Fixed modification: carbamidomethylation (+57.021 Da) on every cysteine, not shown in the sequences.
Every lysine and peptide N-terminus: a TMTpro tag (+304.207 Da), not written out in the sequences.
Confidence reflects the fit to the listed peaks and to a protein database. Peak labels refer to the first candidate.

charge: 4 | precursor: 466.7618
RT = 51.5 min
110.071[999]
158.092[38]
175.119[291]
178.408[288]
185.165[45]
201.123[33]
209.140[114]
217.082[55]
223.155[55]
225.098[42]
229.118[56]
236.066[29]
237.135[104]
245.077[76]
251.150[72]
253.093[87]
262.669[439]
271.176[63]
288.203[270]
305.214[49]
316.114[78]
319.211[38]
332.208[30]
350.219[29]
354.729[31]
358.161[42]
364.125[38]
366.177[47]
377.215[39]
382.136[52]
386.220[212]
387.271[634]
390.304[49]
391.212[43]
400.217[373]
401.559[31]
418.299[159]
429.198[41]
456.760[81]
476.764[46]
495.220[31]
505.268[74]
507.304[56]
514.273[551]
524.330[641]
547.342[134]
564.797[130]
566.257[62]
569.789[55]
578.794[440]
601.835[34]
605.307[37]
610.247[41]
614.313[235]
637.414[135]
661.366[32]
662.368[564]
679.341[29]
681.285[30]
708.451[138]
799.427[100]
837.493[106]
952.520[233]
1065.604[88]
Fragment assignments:
110.071: Imm-H
524.330: y4
387.271: y3
662.368: b3
514.273: b6++
578.794: b7++
262.669: y4++
400.217: b4++
175.119: y1
288.203: y2
614.313: b8++
952.520: y8
418.299: b1
708.451: y6
637.414: y5
547.342: b2
209.140: int. HV-CO
837.493: y7
237.135: int. HV
799.427: b4
1065.604: y9
253.093: int. DH
456.760: b5++
316.114: int. DEA
245.077: int. ED
505.268: b6-H2O++
251.150: int. HL
271.176: y2-NH3
507.304: y4-NH3
229.118: int. LD
569.789: b7-H2O++
223.155: int. HL-CO
217.082: int. ED-CO
382.136: int. EDH
390.304: a1
305.214: intact tag
366.177: int. DHL
476.764: y8++
391.212: b4-H2O++
225.098: int. DH-CO
358.161: int. LDE
429.198: int. LDEA
364.125: int. EDH-H2O
319.211: y5++
158.092: y1-NH3
605.307: b8-H2O++
601.835: y10++
201.123: int. LD-CO
401.559: y10+++
495.220: int. EDHL
354.729: y6++
350.219: int. IHV
Candidate sequences:
* IEDHLDEAIHVLR	99%
Modified residues: only the fixed ones
Mass error: +0.3 ppm
Bond coverage: 12 of 12
Protein match: Transcription factor E2-alpha (TCF3, P15923)
Protein positions: 393-405
Protein's organism: Homo sapiens
Measured neutral mass: 1863.018 Da

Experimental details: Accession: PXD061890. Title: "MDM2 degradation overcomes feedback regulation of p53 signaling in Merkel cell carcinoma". Species: Homo sapiens. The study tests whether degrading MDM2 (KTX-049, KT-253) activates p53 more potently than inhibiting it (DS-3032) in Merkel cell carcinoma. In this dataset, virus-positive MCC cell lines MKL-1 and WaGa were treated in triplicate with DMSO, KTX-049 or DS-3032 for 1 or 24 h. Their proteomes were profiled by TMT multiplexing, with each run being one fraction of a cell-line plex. The proteins were cleaved with trypsin. Acquisition: HCD on Orbitrap Fusion Lumos.